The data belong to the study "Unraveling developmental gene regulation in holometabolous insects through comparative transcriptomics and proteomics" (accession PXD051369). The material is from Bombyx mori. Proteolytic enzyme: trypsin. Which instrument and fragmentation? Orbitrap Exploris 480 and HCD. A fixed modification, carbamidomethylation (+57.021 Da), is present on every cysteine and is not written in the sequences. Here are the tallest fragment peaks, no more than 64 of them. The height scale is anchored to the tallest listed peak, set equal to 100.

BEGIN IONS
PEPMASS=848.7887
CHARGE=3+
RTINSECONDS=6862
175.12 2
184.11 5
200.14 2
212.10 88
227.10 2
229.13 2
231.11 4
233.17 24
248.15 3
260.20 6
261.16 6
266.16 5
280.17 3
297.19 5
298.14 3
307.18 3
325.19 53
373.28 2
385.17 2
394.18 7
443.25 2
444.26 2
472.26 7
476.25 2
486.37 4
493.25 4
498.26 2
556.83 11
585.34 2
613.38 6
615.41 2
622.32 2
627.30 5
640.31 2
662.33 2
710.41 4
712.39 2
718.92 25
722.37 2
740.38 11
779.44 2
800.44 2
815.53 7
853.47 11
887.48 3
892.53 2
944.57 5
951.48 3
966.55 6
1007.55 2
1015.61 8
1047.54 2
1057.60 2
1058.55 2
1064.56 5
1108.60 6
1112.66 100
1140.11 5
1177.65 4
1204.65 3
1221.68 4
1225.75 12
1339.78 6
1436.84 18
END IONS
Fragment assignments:
- y(1), 175.12
- y(6), 779.44
- y(7), 892.53
- y(8), 1007.55
- y(9), 1108.60
- y(10), 1221.68
- y(19)^2+, 1140.11
- b(2), 266.16
- b(11)^2+, 662.33
- y(10)-NH3, 1204.65
- b(2)-H2O, 248.15
Peptide candidates:
#1 HKPELQEFTNVITDIFKDLTR [0.90]
Elemental formula: C115H182N30O35
Bonds covered: 7 of 20
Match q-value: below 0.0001
Precursor neutral mass: 2543.344 Da
Residues whose order the peaks leave open: H1-K2, P3-V11, F16-T20